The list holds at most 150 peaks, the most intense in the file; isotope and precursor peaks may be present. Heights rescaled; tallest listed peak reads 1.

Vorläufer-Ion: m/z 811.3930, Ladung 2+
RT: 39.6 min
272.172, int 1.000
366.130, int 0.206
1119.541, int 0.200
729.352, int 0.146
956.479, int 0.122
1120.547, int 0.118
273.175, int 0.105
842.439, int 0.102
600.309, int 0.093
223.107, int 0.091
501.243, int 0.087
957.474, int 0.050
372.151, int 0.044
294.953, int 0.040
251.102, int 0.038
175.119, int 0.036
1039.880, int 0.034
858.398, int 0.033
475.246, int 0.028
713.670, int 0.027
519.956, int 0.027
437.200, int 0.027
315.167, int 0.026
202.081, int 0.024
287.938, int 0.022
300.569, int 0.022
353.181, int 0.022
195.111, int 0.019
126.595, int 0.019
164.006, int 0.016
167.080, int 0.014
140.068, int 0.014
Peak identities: 175.119 = y1, 202.081 = internal NS, 272.172 = y2, 273.175 = y2 iso1, 315.167 = internal NSL, 372.151 = b4-H2O, 501.243 = y4, 600.309 = y5, 729.352 = y6, 842.439 = y7, 956.479 = y8, 957.474 = y8 iso1, 1119.541 = y9, 1120.547 = y9 iso1
Proposed sequence: STNSLYNLEVNDPR
Estimated confidence: very high, 99%
Modifications: none; Theoretical neutral mass: 1620.7744 Da; Mass error: -1.8 ppm; Bonds covered: 8 of 13; Species: Homo sapiens; Neutral mass: 1620.771 Da

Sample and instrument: Derived from Homo sapiens. The data were collected using HCD fragmentation.